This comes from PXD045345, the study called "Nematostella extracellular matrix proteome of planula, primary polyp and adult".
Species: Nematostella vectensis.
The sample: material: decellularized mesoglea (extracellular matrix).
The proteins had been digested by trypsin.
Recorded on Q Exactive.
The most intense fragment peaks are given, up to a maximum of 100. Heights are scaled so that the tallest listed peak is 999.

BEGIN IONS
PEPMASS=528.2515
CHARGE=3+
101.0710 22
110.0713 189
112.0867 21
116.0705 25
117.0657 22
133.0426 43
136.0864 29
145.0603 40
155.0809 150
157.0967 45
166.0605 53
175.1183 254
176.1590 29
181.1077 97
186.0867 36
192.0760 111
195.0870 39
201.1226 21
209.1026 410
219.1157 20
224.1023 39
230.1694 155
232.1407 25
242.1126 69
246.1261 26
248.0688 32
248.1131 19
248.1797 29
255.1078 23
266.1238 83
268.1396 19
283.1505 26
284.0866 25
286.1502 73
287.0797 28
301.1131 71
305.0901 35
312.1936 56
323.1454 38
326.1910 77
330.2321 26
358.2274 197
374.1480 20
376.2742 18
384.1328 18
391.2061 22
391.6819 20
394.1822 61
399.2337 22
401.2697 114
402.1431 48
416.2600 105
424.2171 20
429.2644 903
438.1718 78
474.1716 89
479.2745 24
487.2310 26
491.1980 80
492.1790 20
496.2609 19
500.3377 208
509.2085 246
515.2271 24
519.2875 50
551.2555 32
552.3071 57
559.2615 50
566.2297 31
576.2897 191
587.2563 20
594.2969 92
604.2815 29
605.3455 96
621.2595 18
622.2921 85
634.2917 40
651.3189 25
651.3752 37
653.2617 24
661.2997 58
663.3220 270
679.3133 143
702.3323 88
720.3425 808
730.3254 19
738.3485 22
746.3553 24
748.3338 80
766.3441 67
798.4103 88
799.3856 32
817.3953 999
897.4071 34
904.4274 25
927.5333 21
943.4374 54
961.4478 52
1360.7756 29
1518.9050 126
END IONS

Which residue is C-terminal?
R, arginine.

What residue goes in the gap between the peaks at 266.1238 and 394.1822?
With a residue mass of 128.0586, glutamine (Q) matches the gap of 128.0584.

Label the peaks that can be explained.
y1 175.1183
y3 416.2600
y4 576.2897
y5 663.3220
y6 720.3425
y7 817.3953
y8 904.4274
y9 961.4478
b2 209.1026
b3 266.1238
b4 394.1822
b5 509.2085
b5++ 255.1078
b6 622.2921
b7 679.3133
b8 766.3441
y2-NH3 286.1502
y3-NH3 399.2337
y4-NH3 559.2615
y6-H2O 702.3323
y7-H2O 799.3856
y9-H2O 943.4374
b3-H2O 248.1131
b5-H2O 491.1980
b5-NH3 492.1790
b6-H2O 604.2815
b7-H2O 661.2997
b8-H2O 748.3338
a2 181.1077
a6 594.2969
a7 651.3189
a8 738.3485
internal GS-CO 117.0657
internal GS 145.0603
internal PG 155.0809
internal GQ 186.0867
internal HG 195.0870
internal GSP-H2O 224.1023
internal GSP 242.1126
internal SC[+57.0215] 248.0688
internal GSC[+57.0215]-H2O 287.0797
internal GQD 301.1131
internal GSC[+57.0215] 305.0901
internal HGQ 323.1454
internal PGSC[+57.0215] 402.1431
internal HGQD 438.1718
internal PGSC[+57.0215]I 515.2271
imm(Q) 101.0710
imm(H) 110.0713
imm(R-NH3) 112.0867
imm(C(cam)) 133.0426

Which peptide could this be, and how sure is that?
AHGQDLGSPGSC[+57.0215]IQR
Posterior probability: 99%
Other possibilities: none in contention

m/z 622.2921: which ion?
mz=622.2921; ion=b6; description=the first 6 residues (AHGQDL), charge 1+

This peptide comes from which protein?
Collagen IV NC1 domain-containing protein (V9GW22), residues 1542 to 1556; it is shared, with other genes numbering 1.

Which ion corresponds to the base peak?
The identity of the m/z 817.3953 peak is y7: the last 7 residues (PGSCIQR), charge 1+.

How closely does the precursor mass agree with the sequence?
The theoretical m/z is 528.2512, which gives an error of +0.6 ppm.